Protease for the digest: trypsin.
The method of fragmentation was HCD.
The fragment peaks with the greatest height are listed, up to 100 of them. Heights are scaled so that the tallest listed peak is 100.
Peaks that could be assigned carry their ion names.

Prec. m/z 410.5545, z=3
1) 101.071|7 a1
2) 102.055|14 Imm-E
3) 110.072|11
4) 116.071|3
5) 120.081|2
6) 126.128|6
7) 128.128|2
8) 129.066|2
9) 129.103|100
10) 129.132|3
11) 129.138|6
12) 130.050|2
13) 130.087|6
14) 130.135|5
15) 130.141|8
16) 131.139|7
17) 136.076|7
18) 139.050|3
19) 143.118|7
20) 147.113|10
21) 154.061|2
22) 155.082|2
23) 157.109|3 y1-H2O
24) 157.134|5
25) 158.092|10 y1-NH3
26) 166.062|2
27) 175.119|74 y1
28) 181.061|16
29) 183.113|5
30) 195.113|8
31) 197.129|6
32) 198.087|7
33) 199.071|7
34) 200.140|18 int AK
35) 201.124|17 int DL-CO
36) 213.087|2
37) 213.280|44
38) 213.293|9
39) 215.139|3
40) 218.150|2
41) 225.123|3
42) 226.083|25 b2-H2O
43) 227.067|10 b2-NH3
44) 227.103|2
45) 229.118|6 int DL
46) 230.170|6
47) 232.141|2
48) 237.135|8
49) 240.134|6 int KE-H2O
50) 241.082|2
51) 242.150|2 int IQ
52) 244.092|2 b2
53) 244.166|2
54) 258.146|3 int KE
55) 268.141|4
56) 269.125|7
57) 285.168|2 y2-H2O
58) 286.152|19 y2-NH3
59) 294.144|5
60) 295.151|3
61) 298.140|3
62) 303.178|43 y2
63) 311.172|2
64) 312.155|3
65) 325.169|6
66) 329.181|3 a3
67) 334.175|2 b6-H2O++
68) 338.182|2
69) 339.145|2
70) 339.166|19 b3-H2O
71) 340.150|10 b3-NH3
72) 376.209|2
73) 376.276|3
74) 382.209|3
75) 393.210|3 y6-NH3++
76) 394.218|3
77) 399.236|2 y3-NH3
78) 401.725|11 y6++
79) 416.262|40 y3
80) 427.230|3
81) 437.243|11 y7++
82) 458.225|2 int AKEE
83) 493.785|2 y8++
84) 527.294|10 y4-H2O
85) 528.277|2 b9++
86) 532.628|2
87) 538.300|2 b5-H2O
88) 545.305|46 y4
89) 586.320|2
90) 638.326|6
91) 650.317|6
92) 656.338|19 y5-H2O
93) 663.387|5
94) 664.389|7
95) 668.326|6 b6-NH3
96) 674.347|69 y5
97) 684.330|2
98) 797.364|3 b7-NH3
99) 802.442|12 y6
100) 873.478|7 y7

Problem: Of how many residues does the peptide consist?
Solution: Length: 10 residues.

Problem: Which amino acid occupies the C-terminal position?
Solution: Arginine [R].

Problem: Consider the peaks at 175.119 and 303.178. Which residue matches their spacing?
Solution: The distance between the peaks is 128.059, which fits the residue mass of glutamine (Q), 128.059.

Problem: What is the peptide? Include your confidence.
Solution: QDLAKEEIQR [confident]

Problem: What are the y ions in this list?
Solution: y1, y2, y3, y4, y5, y6, y7 and y8.

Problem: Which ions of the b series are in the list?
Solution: b2 and b9.